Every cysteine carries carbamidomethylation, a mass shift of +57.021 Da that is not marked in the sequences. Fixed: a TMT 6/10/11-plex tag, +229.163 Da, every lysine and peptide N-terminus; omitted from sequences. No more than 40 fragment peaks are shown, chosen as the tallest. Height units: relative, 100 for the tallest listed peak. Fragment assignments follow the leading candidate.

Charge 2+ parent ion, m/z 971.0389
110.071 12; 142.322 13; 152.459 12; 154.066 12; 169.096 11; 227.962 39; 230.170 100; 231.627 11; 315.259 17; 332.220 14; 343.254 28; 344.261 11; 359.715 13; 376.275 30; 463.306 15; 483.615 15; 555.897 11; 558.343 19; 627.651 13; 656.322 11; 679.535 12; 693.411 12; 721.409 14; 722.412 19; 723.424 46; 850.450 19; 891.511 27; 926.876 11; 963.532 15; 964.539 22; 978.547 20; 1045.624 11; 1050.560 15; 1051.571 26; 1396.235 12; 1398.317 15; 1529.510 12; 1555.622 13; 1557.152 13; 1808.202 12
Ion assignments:
ion	m/z
y1	376.275
y2	463.306
y4	723.424
y6	891.511
y7	978.547
b1	343.254
b4	558.343
b5	721.409
b6	850.450
b7	963.532
b8	1050.560
a1	315.259
a5	693.411
intact tag	230.170
Candidate: LSAGYELSPAPYSK, secure, 99%
Elemental formula: C84[13C]8H143N17[15N]2O26
Bond coverage: 9 of 13
Protein: Isoleucine--tRNA ligase, cytoplasmic (IleRS, Q8MSW0)
Protein's organism: Drosophila melanogaster
Order not fixed by the main ion series: S2-G4, P9-A10, P11-Y12

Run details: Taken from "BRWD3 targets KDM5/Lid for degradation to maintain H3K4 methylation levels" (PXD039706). Taxonomy: Drosophila melanogaster. Sample conditions: material: embryos; time: 18-24 h after egg laying; extract: anti-HA immunoprecipitation; mixed conditions: BRWD3-HA IP and Oregon-R control IP, 3 replicates each. The protease here was trypsin. Instrument and fragmentation method: Orbitrap Fusion, HCD.